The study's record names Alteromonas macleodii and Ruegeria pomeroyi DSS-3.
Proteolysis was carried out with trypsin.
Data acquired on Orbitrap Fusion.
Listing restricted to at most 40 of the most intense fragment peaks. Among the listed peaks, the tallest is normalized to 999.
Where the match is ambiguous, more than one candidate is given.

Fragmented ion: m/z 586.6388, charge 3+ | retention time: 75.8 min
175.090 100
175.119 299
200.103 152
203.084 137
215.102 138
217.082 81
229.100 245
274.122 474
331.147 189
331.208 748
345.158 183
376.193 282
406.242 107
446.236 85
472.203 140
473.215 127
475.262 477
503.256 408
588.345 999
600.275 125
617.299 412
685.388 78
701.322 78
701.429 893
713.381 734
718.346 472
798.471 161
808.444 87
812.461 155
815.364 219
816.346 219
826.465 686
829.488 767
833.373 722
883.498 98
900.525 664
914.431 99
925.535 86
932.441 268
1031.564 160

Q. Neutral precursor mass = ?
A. Multiplying (m/z − 1.00728) by 3 gives a neutral mass of 1756.895 Da.

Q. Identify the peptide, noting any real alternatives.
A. KLLDDAGIVDTNGDGVR
How sure: 99%

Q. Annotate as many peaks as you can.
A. 175.119 y1, 215.102 int VD, 217.082 int DT, 331.208 y3, 446.236 y4, 503.256 y5, 600.275 y6-NH3, 617.299 y6, 685.388 a7, 701.322 y7-NH3, 713.381 b7, 718.346 y7, 798.471 a8, 815.364 y8-H2O, 816.346 y8-NH3, 826.465 b8, 833.373 y8, 914.431 y9-H2O, 925.535 b9, 932.441 y9

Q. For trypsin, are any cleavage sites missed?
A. n = 1; after K1.